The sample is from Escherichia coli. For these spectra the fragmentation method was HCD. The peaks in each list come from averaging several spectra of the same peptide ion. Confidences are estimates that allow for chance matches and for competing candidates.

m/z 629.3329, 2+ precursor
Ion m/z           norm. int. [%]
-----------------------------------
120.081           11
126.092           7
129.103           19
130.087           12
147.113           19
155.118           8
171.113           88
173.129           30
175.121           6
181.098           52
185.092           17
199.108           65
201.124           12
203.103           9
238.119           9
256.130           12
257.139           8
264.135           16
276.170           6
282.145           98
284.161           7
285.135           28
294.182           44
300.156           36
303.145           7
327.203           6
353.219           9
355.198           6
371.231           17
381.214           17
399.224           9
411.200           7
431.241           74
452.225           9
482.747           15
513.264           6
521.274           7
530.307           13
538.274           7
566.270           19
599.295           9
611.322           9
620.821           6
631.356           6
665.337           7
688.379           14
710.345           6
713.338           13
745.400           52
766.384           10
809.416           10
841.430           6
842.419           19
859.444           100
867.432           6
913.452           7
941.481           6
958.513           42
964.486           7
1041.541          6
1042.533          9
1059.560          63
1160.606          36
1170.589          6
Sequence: PTTVNGGTVHFK (prob. 0.99)
PTMs: none; Molecular formula: C56H88N16O17; Backbone bonds with an ion: 11 of 11; Stretches of unproven order: none
What each peak is:
120.081,immonium F
129.103,y1-H2O
130.087,y1-NH3
147.113,y1
171.113,a2
173.129,internal TV-CO
181.098,b2-H2O
185.092,internal TT-H2O
199.108,b2
201.124,internal TV
203.103,internal TT
257.139,internal HF-CO
276.170,y2-H2O
282.145,b3-H2O
285.135,internal HF
294.182,y2
300.156,b3
371.231,a4
381.214,b4-H2O
399.224,b4
431.241,y3
482.747,b10(2+)
513.264,b5
521.274,y10-H2O(2+)
530.307,y4
620.821,parent-NH3(2+)
631.356,y5
688.379,y6
710.345,b8-H2O
745.400,y7
809.416,b9-H2O
841.430,y8-H2O
842.419,y8-NH3
859.444,y8
941.481,y9-NH3
958.513,y9
964.486,b10
1041.541,y10-H2O
1042.533,y10-NH3
1059.560,y10
1160.606,y11